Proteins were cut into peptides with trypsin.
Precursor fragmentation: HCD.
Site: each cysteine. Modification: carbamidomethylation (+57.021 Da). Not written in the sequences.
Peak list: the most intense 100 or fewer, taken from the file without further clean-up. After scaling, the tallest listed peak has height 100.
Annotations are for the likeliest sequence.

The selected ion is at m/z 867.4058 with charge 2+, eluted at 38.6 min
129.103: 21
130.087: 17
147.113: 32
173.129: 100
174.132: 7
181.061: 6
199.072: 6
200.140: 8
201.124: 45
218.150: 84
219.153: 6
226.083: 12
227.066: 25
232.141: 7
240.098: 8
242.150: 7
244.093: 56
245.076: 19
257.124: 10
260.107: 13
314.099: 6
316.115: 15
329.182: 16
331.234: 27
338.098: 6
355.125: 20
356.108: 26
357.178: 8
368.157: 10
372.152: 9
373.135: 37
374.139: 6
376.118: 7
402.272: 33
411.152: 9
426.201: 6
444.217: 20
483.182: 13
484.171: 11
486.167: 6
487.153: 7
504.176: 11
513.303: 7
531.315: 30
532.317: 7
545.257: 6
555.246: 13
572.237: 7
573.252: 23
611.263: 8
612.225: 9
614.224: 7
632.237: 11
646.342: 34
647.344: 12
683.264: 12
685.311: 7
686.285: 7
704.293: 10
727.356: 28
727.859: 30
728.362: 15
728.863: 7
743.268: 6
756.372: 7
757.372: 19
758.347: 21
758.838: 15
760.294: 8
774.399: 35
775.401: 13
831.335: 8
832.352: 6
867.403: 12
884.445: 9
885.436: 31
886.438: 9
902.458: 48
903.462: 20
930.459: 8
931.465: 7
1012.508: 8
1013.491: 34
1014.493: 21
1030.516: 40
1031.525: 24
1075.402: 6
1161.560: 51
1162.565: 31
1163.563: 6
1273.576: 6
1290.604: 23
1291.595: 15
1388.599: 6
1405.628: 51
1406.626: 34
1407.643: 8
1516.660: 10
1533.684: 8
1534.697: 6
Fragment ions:
129.10 → y1-H2O
130.09 → y1-NH3
147.11 → y1
173.13 → a2
174.13 → a2 M+1
200.14 → y2-H2O
201.12 → b2
218.15 → y2
219.15 → y2 M+1
227.07 → internal DE-H2O
242.15 → internal LQ
244.09 → internal QD
245.08 → internal DE
257.12 → internal QQ
260.11 → internal MQ
316.12 → internal DEA
329.18 → b3
331.23 → y3
355.13 → internal QDE-H2O
357.18 → internal LQD
372.15 → internal QQD
373.14 → internal QDE
374.14 → internal QDE M+1
376.12 → internal DEM
402.27 → y4
426.20 → b4-H2O
504.18 → internal QDEM
513.30 → y5-H2O
531.32 → y5
532.32 → y5 M+1
545.26 → a5
555.25 → b5-H2O
573.25 → b5
646.34 → y6
647.34 → y6 M+1
686.29 → b6-H2O
704.29 → b6
757.37 → y7-NH3
758.35 → y13-H2O++
758.84 → y13-NH3++
774.40 → y7
775.40 → y7 M+1
832.35 → b7
867.40 → prec++
884.45 → y8-H2O
885.44 → y8-NH3
886.44 → y8-NH3 M+1
902.46 → y8
903.46 → y8 M+1
1012.51 → y9-H2O
1013.49 → y9-NH3
1014.49 → y9-NH3 M+1
1030.52 → y9
1031.53 → y9 M+1
1161.56 → y10
1162.57 → y10 M+1
1163.56 → y10 M+2
1273.58 → y11-NH3
1290.60 → y11
1388.60 → y12-NH3
1405.63 → y12
1406.63 → y12 M+1
1516.66 → b13
1533.68 → y13
1534.70 → y13 M+1
Candidates:
- SLQDEMQQQDEAIAK [secure, 99%]
PTMs: none
Chemical formula: C70H116N20O29S
Monoisotopic mass: 1732.7938 Da
Share of listed intensity explained: 79%
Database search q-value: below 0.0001